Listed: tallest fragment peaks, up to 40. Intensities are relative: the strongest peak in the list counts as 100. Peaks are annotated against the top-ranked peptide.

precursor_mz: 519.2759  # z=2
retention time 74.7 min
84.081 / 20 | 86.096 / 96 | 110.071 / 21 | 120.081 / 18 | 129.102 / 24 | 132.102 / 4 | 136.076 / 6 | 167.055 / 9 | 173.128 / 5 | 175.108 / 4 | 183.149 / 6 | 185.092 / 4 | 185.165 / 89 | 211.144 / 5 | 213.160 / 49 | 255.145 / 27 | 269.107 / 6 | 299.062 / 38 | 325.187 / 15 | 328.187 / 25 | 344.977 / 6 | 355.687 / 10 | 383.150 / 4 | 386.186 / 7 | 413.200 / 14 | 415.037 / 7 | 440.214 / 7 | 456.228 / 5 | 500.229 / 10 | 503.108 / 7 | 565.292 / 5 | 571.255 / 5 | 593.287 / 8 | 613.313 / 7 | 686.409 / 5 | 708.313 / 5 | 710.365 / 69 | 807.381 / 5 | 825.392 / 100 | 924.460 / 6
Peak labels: y2 +HV = 255.15; y3 +M = 386.19; y4 +N = 500.23; y5 +L = 613.31; y6 +P = 710.37; y6^2 = 355.69; y7 +D = 825.39; y7^2 = 413.20; y8 +V = 924.46; b2 +LV = 213.16; b3 +D = 328.19; y7-H2O = 807.38; a2 = 185.17; internal PL-CO = 183.15; internal PL = 211.14; internal MH = 269.11; internal PLN = 325.19; internal NMH = 383.15; internal DPLN = 440.21; internal PLNM = 456.23; internal PLNMH = 593.29; L/I immonium = 86.10; H immonium = 110.07
Proposed peptides:
- LVDPLNMHV - 99%
Modified residues: none
Calculated mass: 1036.5376 Da
Protein's organism: Homo sapiens
Residues the ladder does not order: H8-V9

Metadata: The sample was obtained from Homo sapiens. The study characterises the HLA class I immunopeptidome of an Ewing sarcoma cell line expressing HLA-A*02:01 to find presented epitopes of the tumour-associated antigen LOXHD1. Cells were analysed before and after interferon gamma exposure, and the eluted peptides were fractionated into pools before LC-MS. Conditions of this sample: run type: fraction series; strain: SK-N-MC expressing HLA-A*02:01; material: cells; health: Ewing sarcoma; treatment: interferon gamma; dose: 100 IU/mL; time: 24 h; extract: HLA class I peptides (bb7.2 immunoprecipitation); fraction: 6. Protease digestion: not performed. Acquired on Orbitrap Fusion with HCD.